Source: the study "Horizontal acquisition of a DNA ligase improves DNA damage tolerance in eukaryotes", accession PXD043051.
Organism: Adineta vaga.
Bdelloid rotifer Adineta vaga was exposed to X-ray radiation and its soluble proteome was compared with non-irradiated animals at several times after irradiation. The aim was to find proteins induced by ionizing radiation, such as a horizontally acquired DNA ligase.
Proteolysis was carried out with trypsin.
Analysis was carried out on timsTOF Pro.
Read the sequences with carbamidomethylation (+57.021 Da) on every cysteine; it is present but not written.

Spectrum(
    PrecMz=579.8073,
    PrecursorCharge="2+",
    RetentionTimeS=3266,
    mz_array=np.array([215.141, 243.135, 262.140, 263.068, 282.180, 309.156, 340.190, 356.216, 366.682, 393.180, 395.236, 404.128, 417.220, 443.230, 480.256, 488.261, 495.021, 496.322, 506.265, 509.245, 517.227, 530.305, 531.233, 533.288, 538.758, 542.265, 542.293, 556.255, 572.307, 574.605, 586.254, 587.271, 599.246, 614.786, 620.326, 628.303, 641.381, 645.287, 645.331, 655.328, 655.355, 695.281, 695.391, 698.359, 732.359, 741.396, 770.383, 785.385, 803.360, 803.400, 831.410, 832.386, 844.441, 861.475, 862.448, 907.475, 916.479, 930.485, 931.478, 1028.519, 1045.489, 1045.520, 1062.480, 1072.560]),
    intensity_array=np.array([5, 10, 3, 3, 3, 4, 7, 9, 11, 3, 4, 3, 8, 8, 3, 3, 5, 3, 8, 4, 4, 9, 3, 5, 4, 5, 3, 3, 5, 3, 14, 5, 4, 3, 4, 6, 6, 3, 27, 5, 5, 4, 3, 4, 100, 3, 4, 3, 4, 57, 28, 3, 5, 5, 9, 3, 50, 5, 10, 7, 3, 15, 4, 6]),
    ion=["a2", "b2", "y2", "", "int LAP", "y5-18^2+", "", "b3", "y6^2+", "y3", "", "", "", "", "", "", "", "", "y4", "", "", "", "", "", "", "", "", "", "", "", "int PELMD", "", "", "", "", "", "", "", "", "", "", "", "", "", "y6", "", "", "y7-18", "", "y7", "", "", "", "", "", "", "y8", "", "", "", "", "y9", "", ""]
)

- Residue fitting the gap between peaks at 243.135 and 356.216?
  The residue mass of leucine or isoleucine (L/I) is 113.084, which matches the gap of 113.081.

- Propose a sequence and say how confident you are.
  1. IELAPELMDK - 99%
Probable co-eluting peptide: LNVWDIGGQR (2+), giving 417.22 y4 | 530.31 y5 | 645.33 y6 | 741.40 b6 | 831.41 y7 | 930.49 y8